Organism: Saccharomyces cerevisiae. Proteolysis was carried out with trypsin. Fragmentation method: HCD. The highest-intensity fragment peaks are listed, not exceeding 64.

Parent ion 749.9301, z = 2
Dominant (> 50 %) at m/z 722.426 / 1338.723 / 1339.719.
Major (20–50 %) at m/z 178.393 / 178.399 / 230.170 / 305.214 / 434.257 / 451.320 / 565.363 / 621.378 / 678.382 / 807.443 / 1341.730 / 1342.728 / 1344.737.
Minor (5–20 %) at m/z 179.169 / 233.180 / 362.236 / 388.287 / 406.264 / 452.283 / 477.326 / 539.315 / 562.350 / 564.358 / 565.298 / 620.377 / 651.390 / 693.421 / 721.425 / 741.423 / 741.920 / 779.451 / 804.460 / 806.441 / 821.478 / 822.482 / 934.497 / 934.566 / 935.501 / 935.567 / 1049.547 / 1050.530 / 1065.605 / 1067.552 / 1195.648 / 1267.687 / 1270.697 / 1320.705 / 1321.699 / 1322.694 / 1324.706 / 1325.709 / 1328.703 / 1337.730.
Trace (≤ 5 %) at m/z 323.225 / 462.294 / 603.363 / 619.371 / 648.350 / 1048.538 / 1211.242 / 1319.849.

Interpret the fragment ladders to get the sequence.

Given a precursor m/z of 749.9301 and a charge of 2+, the neutral mass equals 1497.846 Da.

y ions, from the C-terminus, starting at water plus a proton (19.018):
y1 451.320: +432.302 = K(+304.21)
y2 565.363: +114.043 = N
y3 693.421: +128.058 = Q
y4 821.478: +128.057 = Q
y5 934.566: +113.088 = L/I
y6 1065.605: +131.039 = M
Step from the final y ion to the whole peptide (MH+): 433.25 = E with the terminal +304.21

The b-ion series, read from the N-terminus, with a start of 1.007 (one proton):
b1 434.257: +433.250 = E with the terminal +304.21
b2 565.298: +131.041 = M
b3 678.382: +113.084 = L/I
b4 806.441: +128.059 = Q
b5 934.497: +128.056 = Q
b6 1048.538: +114.041 = N
Gap between the last b ion and the whole peptide (MH+, less water): 432.30 = K(+304.21)

The matching sequence is [TMTpro]-EMLQQNK[TMTpro], which has a calculated mass of 1497.847 Da. The steps do not tell L from I, so the letters chosen there are not shown by the ladders.

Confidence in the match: 99%
Annotated peaks:
m/z 305.21: cleaved tag
m/z 406.26: a_1
m/z 434.26: b_1
m/z 451.32: y_1
m/z 565.30: b_2
m/z 565.36: y_2
m/z 678.38: b_3
m/z 693.42: y_3
m/z 741.42: parent-NH3²⁺
m/z 804.46: y_4-NH3
m/z 806.44: b_4
m/z 821.48: y_4
m/z 934.50: b_5
m/z 934.57: y_5
m/z 1048.54: b_6
m/z 1065.61: y_6